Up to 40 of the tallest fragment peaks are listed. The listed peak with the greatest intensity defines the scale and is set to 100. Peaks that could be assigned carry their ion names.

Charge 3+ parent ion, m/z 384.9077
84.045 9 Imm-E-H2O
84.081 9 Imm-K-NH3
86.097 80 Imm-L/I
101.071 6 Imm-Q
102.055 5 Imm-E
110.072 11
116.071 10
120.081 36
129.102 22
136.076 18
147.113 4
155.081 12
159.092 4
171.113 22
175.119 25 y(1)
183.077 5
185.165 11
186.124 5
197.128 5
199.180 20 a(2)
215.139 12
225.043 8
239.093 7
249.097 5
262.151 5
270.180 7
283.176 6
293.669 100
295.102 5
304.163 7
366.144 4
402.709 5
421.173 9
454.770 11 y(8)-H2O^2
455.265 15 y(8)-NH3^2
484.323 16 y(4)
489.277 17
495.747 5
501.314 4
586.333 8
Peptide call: LLQGKEPVIR - 0.60; else something else - 0.40

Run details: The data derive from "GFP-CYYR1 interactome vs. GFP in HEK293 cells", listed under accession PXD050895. Taxon: Homo sapiens. Recorded for this sample: strain: HEK293; material: cell lysate; extract: GFP-Trap affinity pull-down. Enzyme used for proteolysis: trypsin. Setup: Q Exactive HF-X, HCD.